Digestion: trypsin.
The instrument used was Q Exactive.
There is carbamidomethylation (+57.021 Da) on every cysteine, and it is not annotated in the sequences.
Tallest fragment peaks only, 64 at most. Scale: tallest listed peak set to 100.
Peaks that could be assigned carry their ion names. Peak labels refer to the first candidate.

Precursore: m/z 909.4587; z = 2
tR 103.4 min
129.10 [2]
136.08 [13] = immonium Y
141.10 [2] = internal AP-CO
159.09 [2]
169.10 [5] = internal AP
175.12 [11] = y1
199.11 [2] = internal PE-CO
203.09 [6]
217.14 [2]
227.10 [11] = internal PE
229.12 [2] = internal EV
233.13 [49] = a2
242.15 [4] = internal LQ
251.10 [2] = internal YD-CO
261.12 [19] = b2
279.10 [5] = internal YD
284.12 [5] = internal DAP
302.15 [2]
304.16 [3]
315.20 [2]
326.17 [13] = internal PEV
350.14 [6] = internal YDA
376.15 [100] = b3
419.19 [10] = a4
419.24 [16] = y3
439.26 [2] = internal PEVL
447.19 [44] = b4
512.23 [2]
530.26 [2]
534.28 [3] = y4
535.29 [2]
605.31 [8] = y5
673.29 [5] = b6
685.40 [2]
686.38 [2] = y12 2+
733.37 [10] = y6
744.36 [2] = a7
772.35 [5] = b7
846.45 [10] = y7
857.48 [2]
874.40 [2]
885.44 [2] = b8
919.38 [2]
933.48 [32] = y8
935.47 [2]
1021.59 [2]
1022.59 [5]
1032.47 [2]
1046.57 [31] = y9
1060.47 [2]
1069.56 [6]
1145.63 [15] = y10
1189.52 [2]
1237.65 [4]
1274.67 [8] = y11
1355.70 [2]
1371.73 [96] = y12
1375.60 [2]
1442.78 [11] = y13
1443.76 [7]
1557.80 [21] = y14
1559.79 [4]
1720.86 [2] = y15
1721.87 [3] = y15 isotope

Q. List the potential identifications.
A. PYDAPEVLSLQADLMR - confident, 99%